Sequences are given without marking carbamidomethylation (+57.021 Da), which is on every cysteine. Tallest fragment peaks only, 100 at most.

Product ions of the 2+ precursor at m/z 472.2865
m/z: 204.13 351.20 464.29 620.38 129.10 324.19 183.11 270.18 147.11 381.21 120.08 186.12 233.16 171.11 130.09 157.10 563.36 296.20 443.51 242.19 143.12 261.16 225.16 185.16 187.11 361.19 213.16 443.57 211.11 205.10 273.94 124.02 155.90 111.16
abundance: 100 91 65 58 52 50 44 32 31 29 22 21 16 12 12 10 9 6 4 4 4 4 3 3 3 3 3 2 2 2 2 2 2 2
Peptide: [Gln->pyro-Glu]-QVLGVLFGK, very high, 99%
Modified residues: cyclisation to pyroglutamate on the N-terminus | Molecular formula: C46H74N10O11 | Theoretical neutral mass: 942.5539 Da | Precursor error: +4.9 ppm | Share of listed intensity explained: 96% | Backbone bonds with an ion: 7 of 8 | Source protein: Transcription elongation factor GreA (greA, A0A0B7GV08) | Residues: 667-675 | Measured neutral mass: 942.558 Da | Residues whose order the peaks leave open: Q1-V2
Ions assigned:
204.13,y2
351.20,y3
464.29,y4
620.38,y6
129.10,y1-H2O
324.19,b3
183.11,a2
270.18,internal VLG
147.11,y1
381.21,b4
120.08,imm. F
186.12,y2-H2O
233.16,internal LF-CO
171.11,internal LG
130.09,y1-NH3
157.10,internal GV
563.36,y5
296.20,a3
143.12,internal LG-CO
261.16,internal LF
185.16,internal VL-CO
187.11,y2-NH3
213.16,internal VL
211.11,b2
205.10,internal FG

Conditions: Recorded for this sample: material: cell pellet. Protein digestion was performed with trypsin. Measurements were performed with Q Exactive as the instrument.